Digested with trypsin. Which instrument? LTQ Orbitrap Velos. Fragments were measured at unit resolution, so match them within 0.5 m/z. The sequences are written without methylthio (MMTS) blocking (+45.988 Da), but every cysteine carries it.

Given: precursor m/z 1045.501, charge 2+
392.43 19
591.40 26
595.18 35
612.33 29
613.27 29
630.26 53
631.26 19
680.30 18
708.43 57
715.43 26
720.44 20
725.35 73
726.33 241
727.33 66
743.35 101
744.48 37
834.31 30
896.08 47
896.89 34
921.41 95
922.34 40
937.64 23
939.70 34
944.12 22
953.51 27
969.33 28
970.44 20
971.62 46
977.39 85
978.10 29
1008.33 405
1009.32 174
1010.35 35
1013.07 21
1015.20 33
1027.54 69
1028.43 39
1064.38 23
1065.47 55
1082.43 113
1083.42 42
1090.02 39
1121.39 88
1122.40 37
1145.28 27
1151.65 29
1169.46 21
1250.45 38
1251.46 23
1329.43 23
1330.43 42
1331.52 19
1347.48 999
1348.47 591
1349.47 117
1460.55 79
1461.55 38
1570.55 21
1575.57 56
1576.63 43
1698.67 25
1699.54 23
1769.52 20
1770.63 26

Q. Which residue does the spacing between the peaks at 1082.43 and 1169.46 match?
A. The match is serine (S): gap 87.03, residue mass 87.03.

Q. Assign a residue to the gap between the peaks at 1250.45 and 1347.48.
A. The step is 97.03; proline (P) has residue mass 97.05 and matches it.

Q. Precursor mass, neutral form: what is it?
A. 2088.987 Da; that is (m/z − 1.00728) times 2.

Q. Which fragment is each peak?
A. b6-H2O (612.33), b6-NH3 (613.27), b6 (630.26), b6 isotope (631.26), b7-H2O (725.35), b7-NH3 (726.33), b7-NH3 isotope (727.33), b7 (743.35), b7 isotope (744.48), y8 (834.31), y9 (921.41), y9 isotope (922.34), y18(2+) (953.51), b9 (969.33), b9 isotope (970.44), y10 (1008.33), y10 isotope (1009.32), b10-H2O (1064.38), b10-NH3 (1065.47), b10 (1082.43), b10 isotope (1083.42), y11 (1121.39), y11 isotope (1122.40), b11 (1169.46), y12 (1250.45), y12 isotope (1251.46), y13-H2O (1329.43), y13-NH3 (1330.43), y13-NH3 isotope (1331.52), y13 (1347.48), y13 isotope (1348.47), y14 (1460.55), y14 isotope (1461.55), b15 (1570.55), y15 (1575.57), y15 isotope (1576.63), b16 (1698.67), b16 isotope (1699.54)

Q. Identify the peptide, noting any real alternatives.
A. LANSEDLPEISSNEAQASSK 0.99

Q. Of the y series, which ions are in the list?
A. y8, y9, y10, y11, y12, y13, y14, y15 and y18.